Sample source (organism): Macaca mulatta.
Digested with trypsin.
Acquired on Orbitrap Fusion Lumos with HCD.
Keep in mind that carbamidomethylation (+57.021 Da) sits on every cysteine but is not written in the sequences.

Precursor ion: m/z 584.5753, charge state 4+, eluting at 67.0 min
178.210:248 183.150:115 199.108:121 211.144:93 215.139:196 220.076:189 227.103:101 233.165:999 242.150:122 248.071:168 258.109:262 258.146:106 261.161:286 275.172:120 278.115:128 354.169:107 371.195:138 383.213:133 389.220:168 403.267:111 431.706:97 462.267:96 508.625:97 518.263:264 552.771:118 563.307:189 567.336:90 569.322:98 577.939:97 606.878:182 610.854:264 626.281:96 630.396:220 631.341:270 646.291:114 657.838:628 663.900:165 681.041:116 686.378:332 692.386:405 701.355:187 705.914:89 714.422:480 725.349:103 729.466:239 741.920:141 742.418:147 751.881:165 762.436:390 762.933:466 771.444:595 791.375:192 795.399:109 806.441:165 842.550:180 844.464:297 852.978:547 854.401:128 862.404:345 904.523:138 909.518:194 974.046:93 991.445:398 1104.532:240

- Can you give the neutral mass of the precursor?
  2334.272 Da, where the mass equals 4 times (m/z − 1.00728).

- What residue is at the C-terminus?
  K (lysine).

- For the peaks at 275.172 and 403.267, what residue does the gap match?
  The two peaks differ by 128.095; this matches lysine (K), residue mass 128.095.

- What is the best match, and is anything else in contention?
  FLQEIYNTNNQKIVNLKQK [99%]

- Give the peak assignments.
  275.172 y2 | 403.267 y3 | 630.396 y5 | 729.466 y6 | 842.550 y7 | 606.878 y10^2 | 663.900 y11^2 | 714.422 y12^2 | 771.444 y13^2 | 852.978 y14^2 | 909.518 y15^2 | 974.046 y16^2 | 692.386 y17^3 | 261.161 b2 | 389.220 b3 | 518.263 b4 | 631.341 b5 | 258.146 y2-NH3 | 705.914 y12-NH3^2 | 762.436 y13-H2O^2 | 762.933 y13-NH3^2 | 844.464 y14-NH3^2 | 795.399 b13-NH3^2 | 233.165 a2 | 242.150 int. LQ | 258.109 int. QE | 278.115 int. YN | 371.195 int. LQE
Likely interfering peptide: CSTSPLLEACTFHRA, 3+, precursor 583.94. Ions: 248.071 b2 | 646.291 b6 | 862.404 y7 | 991.445 y8 | 1104.532 y9